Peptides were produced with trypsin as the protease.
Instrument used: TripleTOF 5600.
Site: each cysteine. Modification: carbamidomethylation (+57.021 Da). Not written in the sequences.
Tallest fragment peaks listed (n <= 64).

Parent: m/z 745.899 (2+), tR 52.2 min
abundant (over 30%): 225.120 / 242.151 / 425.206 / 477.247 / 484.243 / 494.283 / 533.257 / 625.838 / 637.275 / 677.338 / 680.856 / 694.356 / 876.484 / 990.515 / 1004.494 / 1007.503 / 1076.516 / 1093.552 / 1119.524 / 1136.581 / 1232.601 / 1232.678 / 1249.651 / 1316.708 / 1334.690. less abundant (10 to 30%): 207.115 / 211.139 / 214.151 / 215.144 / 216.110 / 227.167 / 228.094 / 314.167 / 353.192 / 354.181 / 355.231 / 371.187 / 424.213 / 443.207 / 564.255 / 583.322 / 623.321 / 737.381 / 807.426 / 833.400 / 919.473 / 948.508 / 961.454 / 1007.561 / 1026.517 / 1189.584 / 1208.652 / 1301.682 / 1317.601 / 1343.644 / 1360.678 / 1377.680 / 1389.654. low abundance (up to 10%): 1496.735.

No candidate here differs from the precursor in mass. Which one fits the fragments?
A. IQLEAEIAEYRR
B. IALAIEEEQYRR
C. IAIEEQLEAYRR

A; IQLEAEIAEYRR.

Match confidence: 99%
Fragment matches:
494.283: y3
623.321: y4
694.356: y5
1136.581: y9
1249.651: y10
242.151: b2
355.231: b3
1316.708: b11
477.247: y3-NH3
677.338: y5-NH3
919.473: y7-NH3
990.515: y8-NH3
1119.524: y9-NH3
1360.678: y11-NH3
680.856: y11-NH3^2
225.120: b2-NH3
214.151: a2
737.381: parent-NH3^2